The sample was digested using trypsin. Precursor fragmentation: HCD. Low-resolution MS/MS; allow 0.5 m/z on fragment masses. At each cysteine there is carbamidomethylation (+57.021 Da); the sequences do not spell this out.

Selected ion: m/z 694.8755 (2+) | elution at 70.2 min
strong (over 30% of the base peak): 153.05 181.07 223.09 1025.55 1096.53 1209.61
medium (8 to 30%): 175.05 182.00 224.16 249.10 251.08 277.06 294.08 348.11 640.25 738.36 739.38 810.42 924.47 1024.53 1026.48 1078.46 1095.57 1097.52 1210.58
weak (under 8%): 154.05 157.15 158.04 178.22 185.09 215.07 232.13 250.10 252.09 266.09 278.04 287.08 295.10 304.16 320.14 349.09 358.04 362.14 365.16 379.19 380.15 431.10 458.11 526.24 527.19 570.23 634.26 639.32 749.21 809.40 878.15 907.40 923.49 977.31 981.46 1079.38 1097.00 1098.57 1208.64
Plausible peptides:
1) (+43.01)-HIATNAVLFFGR: favoured, 80%
Measured neutral mass: 1387.736 Da
Assigned peaks:
m/z 181.07: b1+
m/z 153.05: a1+
m/z 1095.57: y10+
m/z 294.08: b2+
m/z 1024.53: y9+
m/z 738.36: y6+
m/z 277.06: b2-NH3+
m/z 1078.46: y10-NH3+
m/z 348.11: b3-NH3+
m/z 175.05: y1+
m/z 923.49: y8+
m/z 639.32: y5+
m/z 526.24: y4+
m/z 1208.64: y11+
m/z 809.40: y7+
m/z 232.13: y2+
m/z 379.19: y3+
m/z 365.16: b3+
m/z 362.14: y3-NH3+
m/z 1079.38: y10-NH3+ 13C
m/z 266.09: a2+
m/z 157.15: y1-H2O+
m/z 634.26: b6-NH3+
m/z 215.07: y2-NH3+